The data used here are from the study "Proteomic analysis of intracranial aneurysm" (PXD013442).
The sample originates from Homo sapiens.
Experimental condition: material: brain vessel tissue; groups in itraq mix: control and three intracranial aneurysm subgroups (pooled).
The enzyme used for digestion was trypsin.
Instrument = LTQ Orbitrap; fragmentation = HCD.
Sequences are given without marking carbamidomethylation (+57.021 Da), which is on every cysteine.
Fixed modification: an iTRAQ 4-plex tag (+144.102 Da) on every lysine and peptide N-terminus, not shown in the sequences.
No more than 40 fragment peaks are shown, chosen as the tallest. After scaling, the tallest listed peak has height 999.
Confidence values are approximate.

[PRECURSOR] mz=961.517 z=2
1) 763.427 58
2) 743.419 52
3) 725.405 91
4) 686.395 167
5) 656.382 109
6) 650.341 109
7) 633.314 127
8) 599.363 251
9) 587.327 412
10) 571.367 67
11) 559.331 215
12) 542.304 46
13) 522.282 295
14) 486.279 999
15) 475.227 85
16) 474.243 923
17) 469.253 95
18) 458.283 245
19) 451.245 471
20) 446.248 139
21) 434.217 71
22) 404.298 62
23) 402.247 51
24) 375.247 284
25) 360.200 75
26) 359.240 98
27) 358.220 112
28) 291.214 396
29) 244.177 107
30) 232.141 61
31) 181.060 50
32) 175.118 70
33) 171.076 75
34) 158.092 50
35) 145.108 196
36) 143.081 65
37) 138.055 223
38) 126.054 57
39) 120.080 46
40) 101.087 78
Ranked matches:
- VNQIGSVTESLQACK (firm, 99%)
Modified residues: only the fixed ones | Chemical formula: C75[13C]6H140N22[15N]2O27S | Monoisotopic mass: 1921.0182 Da | Intensity explained: 54% | Measured neutral mass: 1921.019 Da
Peak annotations: 486.279 is b3 | 451.245 is y2 | 291.214 is y1 | 522.282 is y3 | 599.363 is b4 | 458.283 is a3 | 145.108 is cleaved tag | 633.314 is y4-NH3 | 358.220 is b2 | 650.341 is y4 | 656.382 is b5 | 244.177 is b1 | 469.253 is b3-NH3 | 725.405 is b6-H2O | 434.217 is y2-NH3 | 571.367 is a4 | 763.427 is y5 | 743.419 is b6